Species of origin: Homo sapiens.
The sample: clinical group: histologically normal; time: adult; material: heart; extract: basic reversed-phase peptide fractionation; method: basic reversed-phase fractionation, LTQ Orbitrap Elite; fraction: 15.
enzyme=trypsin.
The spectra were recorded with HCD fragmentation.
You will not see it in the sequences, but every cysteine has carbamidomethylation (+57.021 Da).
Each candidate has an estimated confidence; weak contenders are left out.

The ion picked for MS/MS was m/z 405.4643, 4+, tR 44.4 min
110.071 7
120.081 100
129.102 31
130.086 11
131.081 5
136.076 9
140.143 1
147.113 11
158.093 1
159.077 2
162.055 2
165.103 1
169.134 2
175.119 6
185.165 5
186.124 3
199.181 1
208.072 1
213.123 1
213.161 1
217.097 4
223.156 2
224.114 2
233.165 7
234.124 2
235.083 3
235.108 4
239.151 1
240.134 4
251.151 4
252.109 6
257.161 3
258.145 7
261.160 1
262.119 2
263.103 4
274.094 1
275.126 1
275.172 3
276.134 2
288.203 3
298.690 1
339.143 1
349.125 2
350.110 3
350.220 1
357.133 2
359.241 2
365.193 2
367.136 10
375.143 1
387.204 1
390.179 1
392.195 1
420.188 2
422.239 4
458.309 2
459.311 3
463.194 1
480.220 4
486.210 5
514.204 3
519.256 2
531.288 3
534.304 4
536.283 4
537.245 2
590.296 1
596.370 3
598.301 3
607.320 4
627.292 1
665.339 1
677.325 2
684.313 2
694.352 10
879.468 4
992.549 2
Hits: {"LFDNHLGKSANFQK": "99%"}
Mods: none
Formula: C73H111N21O21
Monoisotopic mass: 1617.8263 Da
Share of listed intensity explained: 75%
Bond coverage: 9 of 13
From protein: Myosin-7 (MYH7, P12883)
Protein positions: 552-565
Organism: Homo sapiens
Observed mass: 1617.828 Da
Fragment matches: 110.071 -> Imm-H | 120.081 -> Imm-F | 129.102 -> y1-18 | 130.086 -> y1-17 | 131.081 -> int(SA-28) | 147.113 -> y1 | 159.077 -> int(SA) | 186.124 -> int(GK) | 223.156 -> int(HL-28) | 224.114 -> int(NH-28) | 233.165 -> a2 | 234.124 -> int(NF-28) | 235.108 -> int(FD-28) | 251.151 -> int(HL) | 252.109 -> int(NH) | 257.161 -> y2-18 | 258.145 -> y2-17 | 261.160 -> b2 | 262.119 -> int(NF) | 263.103 -> int(FD) | 275.172 -> y2 | 276.134 -> int(FQ) | 365.193 -> int(NHL) | 367.136 -> int(DNH) | 390.179 -> int(NFQ) | 420.188 -> int(SANF) | 422.239 -> y3 | 480.220 -> int(DNHL) | 514.204 -> int(FDNH) | 519.256 -> y4-17 | 536.283 -> y4 | 590.296 -> y5-17 | 607.320 -> y5 | 627.292 -> b5 | 677.325 -> y6-17 | 694.352 -> y6 | 879.468 -> y8 | 992.549 -> y9